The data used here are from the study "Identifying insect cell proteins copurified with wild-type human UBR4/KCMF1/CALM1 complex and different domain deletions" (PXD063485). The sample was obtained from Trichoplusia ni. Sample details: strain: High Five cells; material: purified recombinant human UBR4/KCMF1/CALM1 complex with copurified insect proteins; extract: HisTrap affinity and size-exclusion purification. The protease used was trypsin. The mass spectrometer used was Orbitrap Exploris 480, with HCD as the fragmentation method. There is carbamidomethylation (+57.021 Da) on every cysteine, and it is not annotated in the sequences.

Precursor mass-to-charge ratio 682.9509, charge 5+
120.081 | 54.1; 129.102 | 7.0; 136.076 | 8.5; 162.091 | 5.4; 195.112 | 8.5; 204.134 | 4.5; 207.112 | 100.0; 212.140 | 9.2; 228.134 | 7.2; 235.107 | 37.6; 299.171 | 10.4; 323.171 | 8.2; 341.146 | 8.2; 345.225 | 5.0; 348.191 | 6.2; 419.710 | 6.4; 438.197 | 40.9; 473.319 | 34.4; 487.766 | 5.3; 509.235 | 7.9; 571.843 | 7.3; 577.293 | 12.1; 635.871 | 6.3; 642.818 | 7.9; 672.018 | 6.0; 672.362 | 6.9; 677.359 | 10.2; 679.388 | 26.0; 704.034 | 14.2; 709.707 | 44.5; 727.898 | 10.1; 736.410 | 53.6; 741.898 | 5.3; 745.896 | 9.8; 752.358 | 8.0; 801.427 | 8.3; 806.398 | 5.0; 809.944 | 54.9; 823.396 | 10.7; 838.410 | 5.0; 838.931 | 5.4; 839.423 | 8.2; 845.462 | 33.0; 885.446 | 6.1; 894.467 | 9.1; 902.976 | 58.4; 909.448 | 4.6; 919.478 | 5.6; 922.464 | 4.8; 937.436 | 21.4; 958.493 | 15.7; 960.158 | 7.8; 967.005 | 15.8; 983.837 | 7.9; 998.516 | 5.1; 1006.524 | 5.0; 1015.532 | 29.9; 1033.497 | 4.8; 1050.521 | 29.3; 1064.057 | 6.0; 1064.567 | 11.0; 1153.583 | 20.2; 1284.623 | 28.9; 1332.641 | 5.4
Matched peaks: 204.134: y2 +GK, 473.319: y4 +LR, 571.843: y9++, 635.871: y10++ +Q, 679.388: y11++ +S, 736.410: y12++ +N, 809.944: y13++ +F, 845.462: y14++ +A, 902.976: y15++ +D, 967.005: y16++ +Q, 1015.532: y17++ +P, 677.359: y17+++, 1064.057: y18++ +P, 709.707: y18+++, 922.464: y23+++, 960.158: y24+++ +I, 983.837: y25+++ +A, 235.107: b2 +SF, 348.191: b3 +L, 1153.583: b10, 577.293: b10++, 1284.623: b11 +M, 642.818: b11++, 129.102: y1-H2O, 727.898: y12-NH3++, 801.427: y13-NH3++, 894.467: y15-NH3++, 958.493: y16-NH3++, 1006.524: y17-H2O++, 207.112: a2, 195.112: PP internal, 228.134: LN internal, 299.171: LNA internal, 323.171: PPQ internal, 341.146: PQD internal, 438.197: PPQD internal, 509.235: PPQDA internal, 120.081: imm F, 136.076: imm Y, 1064.567: y18++ iso1
Best match: SFLNAIMRYGMPPQDAFNSQWLVRDLRGK - almost certain
Modifications: none
Formula: C153H236N44O41S2
Calculated mass: 3409.7176 Da
Mass error: +0.2 ppm
Explained intensity: 81%
Neutral mass: 3409.718 Da